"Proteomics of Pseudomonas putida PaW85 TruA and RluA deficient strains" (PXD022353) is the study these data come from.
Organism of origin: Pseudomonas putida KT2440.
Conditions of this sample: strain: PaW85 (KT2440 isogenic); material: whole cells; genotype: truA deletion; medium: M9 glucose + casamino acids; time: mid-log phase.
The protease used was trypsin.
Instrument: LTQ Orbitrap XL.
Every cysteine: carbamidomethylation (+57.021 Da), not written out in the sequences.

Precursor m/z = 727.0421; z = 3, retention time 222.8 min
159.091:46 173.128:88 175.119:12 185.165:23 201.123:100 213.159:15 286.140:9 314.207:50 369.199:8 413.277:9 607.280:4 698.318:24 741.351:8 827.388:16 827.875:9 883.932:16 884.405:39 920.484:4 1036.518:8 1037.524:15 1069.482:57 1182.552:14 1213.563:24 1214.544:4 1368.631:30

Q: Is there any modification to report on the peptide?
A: No, there is none to report.

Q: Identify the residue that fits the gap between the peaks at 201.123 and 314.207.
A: Peak-to-peak difference 113.084; matches leucine or isoleucine (L/I), residue mass 113.084.

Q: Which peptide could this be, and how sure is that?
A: TVLVLGDIGELGQWAEEGHR
Match confidence: 99%

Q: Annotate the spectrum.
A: immonium W at 159.091 | a2 at 173.128 | y1 at 175.119 | int VL-28 at 185.165 | b2 at 201.123 | int VL at 213.159 | int LGD at 286.140 | b3 at 314.207 | y3 at 369.199 | b4 at 413.277 | y6 at 698.318 | y13^2 at 741.351 | y15^2 at 827.388 | y16^2 at 883.932 | y7 at 884.405 | y9 at 1069.482 | y10 at 1182.552 | y12 at 1368.631

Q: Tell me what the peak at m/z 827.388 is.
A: The ion y15^2 gives the peak at m/z 827.388; it corresponds to the last 15 residues (GDIGELGQWAEEGHR), charge 2+.

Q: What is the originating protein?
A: UDP-N-acetylmuramoyl-tripeptide--D-alanyl-D-alanine ligase (murF, Q88N80), residues 357 to 376.